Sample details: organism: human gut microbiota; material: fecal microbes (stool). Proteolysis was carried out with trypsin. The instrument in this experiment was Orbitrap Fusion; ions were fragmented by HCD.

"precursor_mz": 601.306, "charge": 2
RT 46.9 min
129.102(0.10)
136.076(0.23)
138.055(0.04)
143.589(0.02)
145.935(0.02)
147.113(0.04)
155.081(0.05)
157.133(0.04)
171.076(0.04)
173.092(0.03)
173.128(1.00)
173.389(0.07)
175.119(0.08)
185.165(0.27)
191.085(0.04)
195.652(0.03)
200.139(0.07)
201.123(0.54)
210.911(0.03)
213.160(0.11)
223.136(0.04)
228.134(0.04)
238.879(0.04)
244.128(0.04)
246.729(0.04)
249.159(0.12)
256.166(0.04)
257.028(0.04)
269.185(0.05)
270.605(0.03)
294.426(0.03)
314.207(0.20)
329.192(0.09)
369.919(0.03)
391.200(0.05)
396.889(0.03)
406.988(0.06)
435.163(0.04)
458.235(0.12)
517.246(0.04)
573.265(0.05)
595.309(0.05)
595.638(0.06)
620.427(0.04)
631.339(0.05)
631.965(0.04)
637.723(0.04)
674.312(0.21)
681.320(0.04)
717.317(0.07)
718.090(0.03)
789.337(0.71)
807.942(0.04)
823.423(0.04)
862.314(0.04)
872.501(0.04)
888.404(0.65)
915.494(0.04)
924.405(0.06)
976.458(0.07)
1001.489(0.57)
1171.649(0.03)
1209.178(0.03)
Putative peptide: TVIVDTDEGPR (firm, 99%)
Chemical formula: C50H84N14O20; Calculated mass: 1200.5986 Da; Explained intensity: 66%
Identified fragments:
129.102(0.10) [?]
136.076(0.23) [?]
138.055(0.04) [?]
143.589(0.02) [?]
145.935(0.02) [?]
147.113(0.04) [?]
155.081(0.05) [GP internal]
157.133(0.04) [?]
171.076(0.04) [?]
173.092(0.03) [?]
173.128(1.00) [a2]
173.389(0.07) [?]
175.119(0.08) [y1]
185.165(0.27) [VI-CO internal]
191.085(0.04) [?]
195.652(0.03) [?]
200.139(0.07) [?]
201.123(0.54) [b2]
210.911(0.03) [?]
213.160(0.11) [VI internal]
223.136(0.04) [?]
228.134(0.04) [?]
238.879(0.04) [?]
244.128(0.04) [?]
246.729(0.04) [?]
249.159(0.12) [?]
256.166(0.04) [?]
257.028(0.04) [?]
269.185(0.05) [?]
270.605(0.03) [?]
294.426(0.03) [?]
314.207(0.20) [b3]
329.192(0.09) [y3]
369.919(0.03) [?]
391.200(0.05) [?]
396.889(0.03) [?]
406.988(0.06) [?]
435.163(0.04) [?]
458.235(0.12) [y4]
517.246(0.04) [?]
573.265(0.05) [y5]
595.309(0.05) [?]
595.638(0.06) [?]
620.427(0.04) [?]
631.339(0.05) [?]
631.965(0.04) [?]
637.723(0.04) [?]
674.312(0.21) [y6]
681.320(0.04) [?]
717.317(0.07) [?]
718.090(0.03) [?]
789.337(0.71) [y7]
807.942(0.04) [?]
823.423(0.04) [?]
862.314(0.04) [?]
872.501(0.04) [?]
888.404(0.65) [y8]
915.494(0.04) [?]
924.405(0.06) [?]
976.458(0.07) [?]
1001.489(0.57) [y9]
1171.649(0.03) [?]
1209.178(0.03) [?]